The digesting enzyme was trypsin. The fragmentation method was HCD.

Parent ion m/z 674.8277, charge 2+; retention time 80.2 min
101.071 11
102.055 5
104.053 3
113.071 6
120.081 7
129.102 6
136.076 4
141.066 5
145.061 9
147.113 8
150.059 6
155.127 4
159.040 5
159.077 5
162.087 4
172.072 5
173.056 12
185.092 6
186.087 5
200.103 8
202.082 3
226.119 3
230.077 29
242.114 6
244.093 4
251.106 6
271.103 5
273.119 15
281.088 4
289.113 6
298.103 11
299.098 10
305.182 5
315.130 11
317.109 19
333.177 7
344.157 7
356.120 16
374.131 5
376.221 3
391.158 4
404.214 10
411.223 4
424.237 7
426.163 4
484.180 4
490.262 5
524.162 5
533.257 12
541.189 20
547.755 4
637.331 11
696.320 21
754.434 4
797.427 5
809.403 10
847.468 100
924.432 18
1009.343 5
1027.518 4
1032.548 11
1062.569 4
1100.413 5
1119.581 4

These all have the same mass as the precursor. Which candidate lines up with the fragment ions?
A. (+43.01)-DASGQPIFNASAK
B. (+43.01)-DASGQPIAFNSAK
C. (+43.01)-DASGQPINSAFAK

Best fit: A
Series b and y, matched ions: 13 for A, 11 for B and 10 for C.

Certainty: 99%
Fragment ions:
- imm(Q), 101.071
- imm(F), 120.081
- y1-H2O, 129.102
- internal AS-H2O, 141.066
- internal SG, 145.061
- y1, 147.113
- b1, 159.040
- internal AS, 159.077
- internal GQ, 186.087
- a2, 202.082
- internal QP, 226.119
- b2, 230.077
- internal SGQ, 273.119
- a3, 289.113
- b3-H2O, 299.098
- y3, 305.182
- b3, 317.109
- internal ASGQ, 344.157
- b4-H2O, 356.120
- b4, 374.131
- y4, 376.221
- y8²⁺, 424.237
- b5-H2O, 484.180
- y5, 490.262
- y6, 637.331
- y8, 847.468
- y10, 1032.548
- y11, 1119.581